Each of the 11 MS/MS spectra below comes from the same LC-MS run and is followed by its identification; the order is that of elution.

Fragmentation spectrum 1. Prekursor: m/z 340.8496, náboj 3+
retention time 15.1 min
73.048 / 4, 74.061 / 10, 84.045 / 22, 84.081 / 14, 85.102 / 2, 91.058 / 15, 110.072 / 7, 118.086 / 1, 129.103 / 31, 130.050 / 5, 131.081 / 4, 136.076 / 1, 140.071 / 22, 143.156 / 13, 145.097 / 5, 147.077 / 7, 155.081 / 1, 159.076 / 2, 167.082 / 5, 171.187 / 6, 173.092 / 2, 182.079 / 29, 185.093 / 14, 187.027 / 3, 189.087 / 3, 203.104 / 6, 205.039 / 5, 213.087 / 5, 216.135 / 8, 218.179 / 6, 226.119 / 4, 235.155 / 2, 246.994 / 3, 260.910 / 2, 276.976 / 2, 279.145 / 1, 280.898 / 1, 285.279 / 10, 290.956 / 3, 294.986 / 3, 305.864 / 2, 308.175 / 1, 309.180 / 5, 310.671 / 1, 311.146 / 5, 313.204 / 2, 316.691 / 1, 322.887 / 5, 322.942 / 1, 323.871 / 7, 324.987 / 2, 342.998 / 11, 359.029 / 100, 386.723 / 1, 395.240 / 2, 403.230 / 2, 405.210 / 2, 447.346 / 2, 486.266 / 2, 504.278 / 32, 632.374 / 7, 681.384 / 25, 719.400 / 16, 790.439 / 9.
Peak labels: y1+ +V = 118.09; y3+ +RE = 403.23; y4+ +T = 504.28; y5+ +K = 632.37; y5++ = 316.69; y6+ +S = 719.40; y7+ +A = 790.44; y4-H2O+ = 486.27; y5-NH3++ = 308.18; y7-H2O++ = 386.72; b2-H2O+ = 213.09; a2+ = 203.10; T immonium = 74.06; E-H2O immonium = 84.05; K-NH3 immonium = 84.08
ID: ETASKTREV
Assignment confidence: confident

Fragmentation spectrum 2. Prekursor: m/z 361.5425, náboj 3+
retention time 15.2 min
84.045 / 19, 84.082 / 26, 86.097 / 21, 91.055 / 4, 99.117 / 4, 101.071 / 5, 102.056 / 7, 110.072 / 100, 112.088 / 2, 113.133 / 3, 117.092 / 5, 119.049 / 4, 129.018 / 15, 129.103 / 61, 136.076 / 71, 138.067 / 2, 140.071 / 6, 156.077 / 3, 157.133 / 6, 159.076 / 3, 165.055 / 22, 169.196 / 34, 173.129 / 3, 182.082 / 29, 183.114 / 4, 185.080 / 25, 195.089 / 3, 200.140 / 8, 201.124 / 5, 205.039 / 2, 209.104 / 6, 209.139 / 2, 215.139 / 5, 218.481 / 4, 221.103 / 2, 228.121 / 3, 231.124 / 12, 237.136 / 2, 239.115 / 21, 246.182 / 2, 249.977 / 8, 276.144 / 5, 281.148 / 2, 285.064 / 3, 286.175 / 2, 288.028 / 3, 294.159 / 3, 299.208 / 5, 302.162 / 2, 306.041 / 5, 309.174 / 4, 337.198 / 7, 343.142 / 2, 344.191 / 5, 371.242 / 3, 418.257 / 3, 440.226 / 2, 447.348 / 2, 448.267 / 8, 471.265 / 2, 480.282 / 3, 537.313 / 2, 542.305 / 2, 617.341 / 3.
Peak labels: y1+ +Y = 182.08; y2+ +V = 281.15; y4+ +AK = 480.28; y5+ +H = 617.34; y5++ = 309.17; b2+ +HT = 239.12; b2-H2O+ = 221.10; b4-H2O+ = 448.27; internal AKV = 299.21; internal KHA = 337.20; K-NH3 immonium = 84.08; H immonium = 110.07; Y immonium = 136.08
ID: HTVKHAKVY
Assignment confidence: confident

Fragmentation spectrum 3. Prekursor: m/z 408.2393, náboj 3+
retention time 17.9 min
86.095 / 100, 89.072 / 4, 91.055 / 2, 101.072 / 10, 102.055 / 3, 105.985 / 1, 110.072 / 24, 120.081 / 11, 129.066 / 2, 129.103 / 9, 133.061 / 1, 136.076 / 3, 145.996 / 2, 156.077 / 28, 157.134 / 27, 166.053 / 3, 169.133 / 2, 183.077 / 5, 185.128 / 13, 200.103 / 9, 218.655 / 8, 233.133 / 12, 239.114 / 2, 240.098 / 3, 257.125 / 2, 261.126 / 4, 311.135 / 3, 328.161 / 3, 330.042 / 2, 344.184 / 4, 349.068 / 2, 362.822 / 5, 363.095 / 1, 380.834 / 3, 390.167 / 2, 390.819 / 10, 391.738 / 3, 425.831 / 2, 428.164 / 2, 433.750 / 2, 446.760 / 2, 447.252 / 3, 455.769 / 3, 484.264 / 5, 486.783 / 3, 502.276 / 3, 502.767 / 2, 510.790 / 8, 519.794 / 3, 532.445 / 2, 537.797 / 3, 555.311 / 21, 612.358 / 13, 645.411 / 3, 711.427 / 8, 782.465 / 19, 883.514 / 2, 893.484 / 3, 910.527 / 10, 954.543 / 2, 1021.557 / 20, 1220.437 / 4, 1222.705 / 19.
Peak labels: y1+ +H = 156.08; y3+ +TA = 328.16; y4+ +R = 484.26; y5+ +K = 612.36; y6+ +V = 711.43; y7+ +A = 782.47; y7++ = 391.74; y8+ +Q = 910.53; y8++ = 455.77; y9++ +Q = 519.79; y10++ +A = 555.31; b2+ +LA = 185.13; y8-H2O++ = 446.76; y8-NH3++ = 447.25; y9-NH3+ = 1021.56; y9-H2O++ = 510.79; a2+ = 157.13; parent+ = 1222.71; internal AQ = 200.10; internal QQ = 257.13; L/I immonium = 86.10; Q immonium = 101.07; H immonium = 110.07
ID: LAQQAVKRTAH
Assignment confidence: fairly confident

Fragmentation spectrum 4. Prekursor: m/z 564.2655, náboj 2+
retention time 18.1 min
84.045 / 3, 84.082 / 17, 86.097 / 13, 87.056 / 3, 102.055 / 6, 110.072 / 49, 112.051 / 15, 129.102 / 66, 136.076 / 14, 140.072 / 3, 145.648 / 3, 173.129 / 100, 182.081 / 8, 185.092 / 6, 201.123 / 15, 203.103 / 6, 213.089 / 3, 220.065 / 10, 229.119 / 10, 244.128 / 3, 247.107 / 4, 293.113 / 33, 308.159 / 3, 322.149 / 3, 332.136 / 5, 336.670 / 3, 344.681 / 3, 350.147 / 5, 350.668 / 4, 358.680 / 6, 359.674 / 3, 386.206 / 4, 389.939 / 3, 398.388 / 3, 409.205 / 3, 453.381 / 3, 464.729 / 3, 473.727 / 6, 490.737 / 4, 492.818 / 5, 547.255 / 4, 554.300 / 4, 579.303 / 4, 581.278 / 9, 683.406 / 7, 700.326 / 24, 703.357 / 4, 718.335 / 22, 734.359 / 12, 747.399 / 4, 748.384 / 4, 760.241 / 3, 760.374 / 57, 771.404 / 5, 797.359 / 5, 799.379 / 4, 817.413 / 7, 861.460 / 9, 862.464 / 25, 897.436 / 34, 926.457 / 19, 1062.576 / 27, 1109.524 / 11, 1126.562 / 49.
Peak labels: y1+ +Y = 182.08; y4+ +HVE = 547.26; y5+ +R = 703.36; y6+ +G = 760.37; y7+ +H = 897.44; b4++ = 213.09; b5+ +R = 581.28; b6+ +H = 718.34; b6++ = 359.67; b7+ +V = 817.41; b7++ = 409.21; b8++ +E = 473.73; y2-H2O+ = 293.11; y8-H2O++ = 490.74; b3-H2O+ = 350.15; b6-H2O+ = 700.33; b6-H2O++ = 350.67; b8-H2O++ = 464.73; a1+ = 102.06; a2+ = 203.10; E-H2O immonium = 84.05; H immonium = 110.07; Y immonium = 136.08
ID: ETHGRHVEY
Assignment confidence: confident

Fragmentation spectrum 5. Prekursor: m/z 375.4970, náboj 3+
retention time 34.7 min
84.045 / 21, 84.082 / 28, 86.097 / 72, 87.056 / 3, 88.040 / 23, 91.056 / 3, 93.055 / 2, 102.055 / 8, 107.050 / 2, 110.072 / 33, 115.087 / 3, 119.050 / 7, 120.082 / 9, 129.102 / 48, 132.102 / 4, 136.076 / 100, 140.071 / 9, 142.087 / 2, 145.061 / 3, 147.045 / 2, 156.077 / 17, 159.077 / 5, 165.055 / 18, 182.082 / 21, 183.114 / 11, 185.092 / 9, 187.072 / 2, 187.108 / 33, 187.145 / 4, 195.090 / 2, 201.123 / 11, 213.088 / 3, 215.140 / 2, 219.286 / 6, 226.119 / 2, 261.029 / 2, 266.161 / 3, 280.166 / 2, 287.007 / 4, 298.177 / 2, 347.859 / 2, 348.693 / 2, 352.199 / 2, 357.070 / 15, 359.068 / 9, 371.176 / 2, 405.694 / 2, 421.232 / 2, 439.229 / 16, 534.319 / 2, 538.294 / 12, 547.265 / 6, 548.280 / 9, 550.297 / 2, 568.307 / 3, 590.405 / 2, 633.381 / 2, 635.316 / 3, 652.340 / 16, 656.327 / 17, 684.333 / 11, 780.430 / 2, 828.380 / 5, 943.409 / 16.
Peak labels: y1+ +Y = 182.08; b2+ +DA = 187.07; b5+ +RFG = 547.27; b6+ +H = 684.33; b7++ +G = 371.18; b8+ +S = 828.38; b9+ +D = 943.41; a1+ = 88.04; a2+ = 159.08; a6+ = 656.33; H immonium = 110.07; F immonium = 120.08; Y immonium = 136.08
ID: DARFGHGSDY
Assignment confidence: confident

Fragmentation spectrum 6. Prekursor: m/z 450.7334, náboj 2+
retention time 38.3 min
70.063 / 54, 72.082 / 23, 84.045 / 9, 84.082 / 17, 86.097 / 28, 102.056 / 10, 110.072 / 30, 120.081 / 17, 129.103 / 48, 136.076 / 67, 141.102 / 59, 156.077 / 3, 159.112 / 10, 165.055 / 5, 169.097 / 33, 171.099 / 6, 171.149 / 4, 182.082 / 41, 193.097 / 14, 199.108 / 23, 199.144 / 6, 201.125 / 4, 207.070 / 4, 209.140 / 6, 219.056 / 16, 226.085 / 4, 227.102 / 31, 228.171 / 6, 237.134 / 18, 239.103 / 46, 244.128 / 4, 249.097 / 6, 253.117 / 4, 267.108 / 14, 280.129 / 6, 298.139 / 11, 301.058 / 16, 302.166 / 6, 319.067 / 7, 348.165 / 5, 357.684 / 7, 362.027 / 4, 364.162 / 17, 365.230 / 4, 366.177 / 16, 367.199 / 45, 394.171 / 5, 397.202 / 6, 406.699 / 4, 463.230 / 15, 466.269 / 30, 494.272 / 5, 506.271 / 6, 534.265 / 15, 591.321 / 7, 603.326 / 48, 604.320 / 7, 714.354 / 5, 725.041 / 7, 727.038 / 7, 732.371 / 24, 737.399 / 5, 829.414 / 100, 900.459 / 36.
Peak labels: y1+ +Y = 182.08; y2+ +G = 239.10; y3+ +K = 367.20; y4+ +V = 466.27; y5+ +H = 603.33; y5++ = 302.17; y6+ +E = 732.37; y7+ +P = 829.41; b2+ +AP = 169.10; b3+ +E = 298.14; b5+ +HV = 534.27; y6-H2O+ = 714.35; y6-H2O++ = 357.68; y7-NH3++ = 406.70; b3-H2O+ = 280.13; a2+ = 141.10; a5+ = 506.27; parent+ = 900.46; internal PE-CO = 199.11; internal HV-CO = 209.14; internal PE = 227.10; internal VK = 228.17; internal HV = 237.13; internal EH-H2O = 249.10; internal EH = 267.11; internal EHV-H2O = 348.17; internal PEH = 364.16; internal HVK = 365.23; internal EHV = 366.18; internal PEHV = 463.23; internal EHVK = 494.27; internal PEHVK = 591.32; P immonium = 70.06; V immonium = 72.08; E-H2O immonium = 84.05; K-NH3 immonium = 84.08; E immonium = 102.06; H immonium = 110.07; Y immonium = 136.08
ID: APEHVKGY
Assignment confidence: confident

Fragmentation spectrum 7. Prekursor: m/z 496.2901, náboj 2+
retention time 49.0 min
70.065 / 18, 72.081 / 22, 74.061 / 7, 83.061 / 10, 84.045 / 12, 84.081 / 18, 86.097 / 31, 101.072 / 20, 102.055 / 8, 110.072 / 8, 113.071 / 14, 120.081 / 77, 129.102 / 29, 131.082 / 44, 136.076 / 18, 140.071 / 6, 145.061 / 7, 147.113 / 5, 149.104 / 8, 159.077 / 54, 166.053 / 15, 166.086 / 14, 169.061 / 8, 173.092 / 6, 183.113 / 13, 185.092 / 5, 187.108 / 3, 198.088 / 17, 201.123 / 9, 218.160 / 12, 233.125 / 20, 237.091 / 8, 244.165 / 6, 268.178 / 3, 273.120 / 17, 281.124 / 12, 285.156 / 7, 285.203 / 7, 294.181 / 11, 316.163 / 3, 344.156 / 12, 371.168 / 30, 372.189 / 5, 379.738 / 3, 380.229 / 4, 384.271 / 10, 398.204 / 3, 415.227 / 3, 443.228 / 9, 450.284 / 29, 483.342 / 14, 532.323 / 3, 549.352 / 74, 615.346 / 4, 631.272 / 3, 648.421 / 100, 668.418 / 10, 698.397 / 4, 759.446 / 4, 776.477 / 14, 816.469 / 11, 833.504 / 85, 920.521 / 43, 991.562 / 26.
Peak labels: y1+ +F = 166.09; y2+ +K = 294.18; y3+ +R = 450.28; y4+ +V = 549.35; y5+ +V = 648.42; y6+ +Q = 776.48; y7+ +G = 833.50; y8+ +S = 920.52; b2+ +AS = 159.08; b4+ +GQ = 344.16; b5+ +V = 443.23; b7+ +VR = 698.40; y4-NH3+ = 532.32; y6-NH3+ = 759.45; y6-NH3++ = 380.23; y7-NH3+ = 816.47; b3-H2O+ = 198.09; a2+ = 131.08; a4+ = 316.16; internal SG = 145.06; internal SGQ = 273.12; internal GQV = 285.16; internal RK = 285.20; internal SGQV = 372.19; internal VRK = 384.27; internal VVRK = 483.34; V immonium = 72.08; Q-NH3 immonium = 84.05; K-NH3 immonium = 84.08; Q immonium = 101.07; F immonium = 120.08
ID: ASGQVVRKF
Assignment confidence: confident

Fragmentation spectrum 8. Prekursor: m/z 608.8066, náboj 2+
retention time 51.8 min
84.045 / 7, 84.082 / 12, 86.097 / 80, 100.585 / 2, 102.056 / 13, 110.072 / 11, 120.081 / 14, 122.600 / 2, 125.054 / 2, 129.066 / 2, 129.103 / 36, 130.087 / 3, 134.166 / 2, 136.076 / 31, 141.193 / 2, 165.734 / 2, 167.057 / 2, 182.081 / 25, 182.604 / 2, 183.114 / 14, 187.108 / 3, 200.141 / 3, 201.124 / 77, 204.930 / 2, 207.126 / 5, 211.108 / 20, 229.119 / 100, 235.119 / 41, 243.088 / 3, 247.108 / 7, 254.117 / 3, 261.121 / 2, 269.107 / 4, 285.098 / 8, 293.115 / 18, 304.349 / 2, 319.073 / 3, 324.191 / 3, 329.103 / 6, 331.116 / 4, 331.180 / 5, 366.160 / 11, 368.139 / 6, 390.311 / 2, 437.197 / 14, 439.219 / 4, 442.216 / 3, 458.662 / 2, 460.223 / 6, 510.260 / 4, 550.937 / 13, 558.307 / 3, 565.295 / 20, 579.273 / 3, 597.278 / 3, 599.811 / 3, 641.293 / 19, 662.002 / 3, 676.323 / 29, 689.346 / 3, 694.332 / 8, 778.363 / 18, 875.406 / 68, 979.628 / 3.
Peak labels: y1+ +Y = 182.08; y3+ +KE = 439.22; y4+ +A = 510.26; y5+ +M = 641.29; y6+ +H = 778.36; y7+ +P = 875.41; b2+ +EV = 229.12; y2-H2O+ = 293.12; b2-H2O+ = 211.11; b3-H2O+ = 324.19; b5-H2O+ = 558.31; b6-H2O+ = 689.35; a1+ = 102.06; a2+ = 201.12; parent-H2O++ = 599.81; internal AK = 200.14; internal PH-CO = 207.13; internal PH = 235.12; internal HM = 269.11; internal MAK = 331.18; internal PHM = 366.16; internal PHMA = 437.20; internal MAKE = 460.22; internal PHMAK = 565.30; internal PHMAKE = 694.33; E-H2O immonium = 84.05; K-NH3 immonium = 84.08; L/I immonium = 86.10; H immonium = 110.07; Y immonium = 136.08
ID: EVIPHMAKEY
Assignment confidence: confident

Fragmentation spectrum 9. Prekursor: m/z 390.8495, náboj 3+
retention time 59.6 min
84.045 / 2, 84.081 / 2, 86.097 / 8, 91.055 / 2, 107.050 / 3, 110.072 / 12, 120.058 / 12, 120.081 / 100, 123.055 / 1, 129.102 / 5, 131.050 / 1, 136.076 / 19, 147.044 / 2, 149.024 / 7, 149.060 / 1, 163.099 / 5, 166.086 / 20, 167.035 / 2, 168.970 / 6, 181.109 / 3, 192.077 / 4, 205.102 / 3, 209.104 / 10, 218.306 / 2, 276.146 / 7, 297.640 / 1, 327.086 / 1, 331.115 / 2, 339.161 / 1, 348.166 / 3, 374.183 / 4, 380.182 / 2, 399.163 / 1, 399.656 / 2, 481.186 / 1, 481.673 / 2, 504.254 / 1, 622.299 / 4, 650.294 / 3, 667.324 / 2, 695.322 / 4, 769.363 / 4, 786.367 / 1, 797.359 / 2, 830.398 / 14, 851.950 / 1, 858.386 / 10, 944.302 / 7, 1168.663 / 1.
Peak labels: y1+ +F = 166.09; b2+ +AH = 209.10; b5++ +NDR = 297.64; b6+ +T = 695.32; b6++ = 348.17; b7+ +Y = 858.39; b6-H2O++ = 339.16; a2+ = 181.11; a6+ = 667.32; H immonium = 110.07; F immonium = 120.08; Y immonium = 136.08
ID: AHNDRTYFF
Assignment confidence: confident

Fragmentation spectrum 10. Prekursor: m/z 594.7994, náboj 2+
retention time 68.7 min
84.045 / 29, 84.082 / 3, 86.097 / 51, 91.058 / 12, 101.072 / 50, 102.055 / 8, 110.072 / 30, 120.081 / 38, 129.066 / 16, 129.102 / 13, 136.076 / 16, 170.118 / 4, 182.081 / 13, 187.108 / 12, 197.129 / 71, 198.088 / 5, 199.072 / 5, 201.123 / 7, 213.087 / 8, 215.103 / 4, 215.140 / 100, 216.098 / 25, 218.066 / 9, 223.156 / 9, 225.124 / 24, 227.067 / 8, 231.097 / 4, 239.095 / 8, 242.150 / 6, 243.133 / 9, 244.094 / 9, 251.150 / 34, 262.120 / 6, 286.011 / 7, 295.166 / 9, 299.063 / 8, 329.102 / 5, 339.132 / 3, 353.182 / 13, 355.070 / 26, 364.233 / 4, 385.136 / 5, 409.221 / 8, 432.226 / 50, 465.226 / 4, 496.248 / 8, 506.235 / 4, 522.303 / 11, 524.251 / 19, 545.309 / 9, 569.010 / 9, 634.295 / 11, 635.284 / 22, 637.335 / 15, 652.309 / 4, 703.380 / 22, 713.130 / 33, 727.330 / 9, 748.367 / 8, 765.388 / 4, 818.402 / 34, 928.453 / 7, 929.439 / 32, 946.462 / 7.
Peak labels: y1+ +Y = 182.08; y2+ +L = 295.17; y3+ +H = 432.23; y4+ +I = 545.31; y6+ +GT = 703.38; y7+ +D = 818.40; y8+ +Q = 946.46; b2+ +EI = 243.13; y8-H2O+ = 928.45; y8-NH3+ = 929.44; y8-NH3++ = 465.23; b2-H2O+ = 225.12; b3-H2O+ = 353.18; a1+ = 102.06; a2+ = 215.14; internal QD-CO = 216.10; internal IH-CO = 223.16; internal IQ = 242.15; internal QD = 244.09; internal IH = 251.15; internal IHL = 364.23; internal GTIH = 409.22; E-H2O immonium = 84.05; L/I immonium = 86.10; Q immonium = 101.07; H immonium = 110.07; Y immonium = 136.08
ID: EIQDGTIHLY
Assignment confidence: confident

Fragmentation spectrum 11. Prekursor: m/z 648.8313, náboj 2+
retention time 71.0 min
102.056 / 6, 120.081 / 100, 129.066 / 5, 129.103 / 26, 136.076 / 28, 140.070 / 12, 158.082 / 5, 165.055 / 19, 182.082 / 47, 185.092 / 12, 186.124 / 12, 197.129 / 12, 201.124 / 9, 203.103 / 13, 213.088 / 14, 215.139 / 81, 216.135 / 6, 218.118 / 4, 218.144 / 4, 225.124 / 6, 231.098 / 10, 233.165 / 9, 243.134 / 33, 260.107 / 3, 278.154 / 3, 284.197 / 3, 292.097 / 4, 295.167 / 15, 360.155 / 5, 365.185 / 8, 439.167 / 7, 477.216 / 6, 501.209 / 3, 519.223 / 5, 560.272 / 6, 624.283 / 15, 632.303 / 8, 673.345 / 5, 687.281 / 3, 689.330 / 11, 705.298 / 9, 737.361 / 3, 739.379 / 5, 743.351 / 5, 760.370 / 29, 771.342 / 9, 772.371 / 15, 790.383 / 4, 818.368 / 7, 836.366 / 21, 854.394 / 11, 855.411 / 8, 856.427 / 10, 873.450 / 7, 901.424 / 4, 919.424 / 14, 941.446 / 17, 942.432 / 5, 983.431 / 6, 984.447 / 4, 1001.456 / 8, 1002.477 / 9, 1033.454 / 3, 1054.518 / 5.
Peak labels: y1+ +Y = 182.08; y2+ +L = 295.17; y6+ = 739.38; y7+ +D = 854.39; y8+ +S = 941.45; y9+ +I = 1054.52; b2+ +EI = 243.13; b9+ = 1002.48; b2-H2O+ = 225.12; b8-H2O+ = 856.43; a1+ = 102.06; a2+ = 215.14; Y immonium = 136.08
ID: EIISDGKMQLY
Assignment confidence: confident

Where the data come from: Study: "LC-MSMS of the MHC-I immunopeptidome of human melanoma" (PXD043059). Organism of origin: Homo sapiens. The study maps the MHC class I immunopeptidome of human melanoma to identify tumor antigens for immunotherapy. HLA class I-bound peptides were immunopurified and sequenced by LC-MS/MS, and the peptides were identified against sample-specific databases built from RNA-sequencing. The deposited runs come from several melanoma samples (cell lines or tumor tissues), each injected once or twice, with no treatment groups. The sample: extract: MHC class I immunoprecipitated peptides. Protease: none. Instrument for these spectra: orbitrap.